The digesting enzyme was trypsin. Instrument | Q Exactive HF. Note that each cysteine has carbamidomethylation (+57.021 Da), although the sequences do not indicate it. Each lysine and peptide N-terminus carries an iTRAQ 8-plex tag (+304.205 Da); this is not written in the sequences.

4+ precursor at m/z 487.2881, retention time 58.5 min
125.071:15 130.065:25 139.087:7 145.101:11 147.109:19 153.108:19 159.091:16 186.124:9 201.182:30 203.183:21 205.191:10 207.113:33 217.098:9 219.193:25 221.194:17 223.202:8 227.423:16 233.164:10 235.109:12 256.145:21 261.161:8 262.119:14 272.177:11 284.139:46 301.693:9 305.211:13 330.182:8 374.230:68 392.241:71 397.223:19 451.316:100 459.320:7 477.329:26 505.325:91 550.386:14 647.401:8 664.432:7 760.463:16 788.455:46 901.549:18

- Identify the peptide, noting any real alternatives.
  SLPWLFSFNVK
Est. probability: 0.99

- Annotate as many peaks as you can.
  y1 = 451.316, y2 = 550.386, y3 = 664.432, b1 = 392.241, b2 = 505.325, b4 = 788.455, b5 = 901.549, y3-NH3 = 647.401, a2 = 477.329, a4 = 760.463, FS-CO internal = 207.113, FS-H2O internal = 217.098, FS internal = 235.109, PW-CO internal = 256.145, FN internal = 262.119, PW internal = 284.139, LPW internal = 397.223, immonium W = 159.091, tag ion = 305.211

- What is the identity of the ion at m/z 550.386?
  What appears at m/z 550.386 is y2, namely the last 2 residues (VK), charge 1+.

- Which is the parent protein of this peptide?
  Protein 4.1 (A0A8C2QVP7), residues 273 to 283 (other genes whose proteins hold it: 10).

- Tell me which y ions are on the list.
  y1, y2 and y3.